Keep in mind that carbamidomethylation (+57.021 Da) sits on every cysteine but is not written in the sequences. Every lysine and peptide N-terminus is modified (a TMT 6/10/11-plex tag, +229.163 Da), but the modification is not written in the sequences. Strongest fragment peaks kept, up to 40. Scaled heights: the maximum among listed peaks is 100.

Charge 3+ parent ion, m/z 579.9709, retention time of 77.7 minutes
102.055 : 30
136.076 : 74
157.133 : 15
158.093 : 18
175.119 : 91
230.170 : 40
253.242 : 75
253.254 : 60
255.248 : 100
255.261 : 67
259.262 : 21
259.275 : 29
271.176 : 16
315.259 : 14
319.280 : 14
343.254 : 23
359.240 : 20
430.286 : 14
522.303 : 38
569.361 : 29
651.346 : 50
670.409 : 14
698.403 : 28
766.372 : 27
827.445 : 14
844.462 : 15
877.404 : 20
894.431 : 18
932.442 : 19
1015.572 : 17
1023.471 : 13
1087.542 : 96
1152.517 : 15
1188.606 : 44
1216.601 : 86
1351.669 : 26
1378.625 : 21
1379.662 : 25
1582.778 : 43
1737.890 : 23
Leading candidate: ISREEQDEYAIR (prob. 99%)
Mods: only the fixed ones
Elemental formula: C71[13C]4H121N20[15N]O26
Theoretical neutral mass: 1736.8896 Da
Measured neutral mass: 1736.891 Da
Annotated peaks:
y1	175.12
b8	1216.60
imm. Y	136.08
y5	651.35
a8	1188.61
intact tag	230.17
y4	522.30
imm. E	102.06
b3-NH3	569.36
b4-NH3	698.40
y6	766.37
a9	1351.67
b9	1379.66
b1	343.25
p	1737.89
y11-NH3	1378.63
y7-NH3	877.40
y3	359.24
y7	894.43
y1-NH3	158.09
y2-NH3	271.18
y9	1152.52
b5-NH3	827.45
b2	430.29
a1	315.26
y8	1023.47

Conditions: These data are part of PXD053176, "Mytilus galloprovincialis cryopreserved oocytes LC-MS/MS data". Sample species: Mytilus galloprovincialis. Conditions of this sample: material: oocytes; multiplexed conditions: seawater control, DMSO 1.5 M, ethylene glycol 1.5 M, each cryoprotectant with flash freezing or monitored slow freezing; fraction: 1. enzyme=trypsin. Acquisition instrument: LTQ Orbitrap Elite.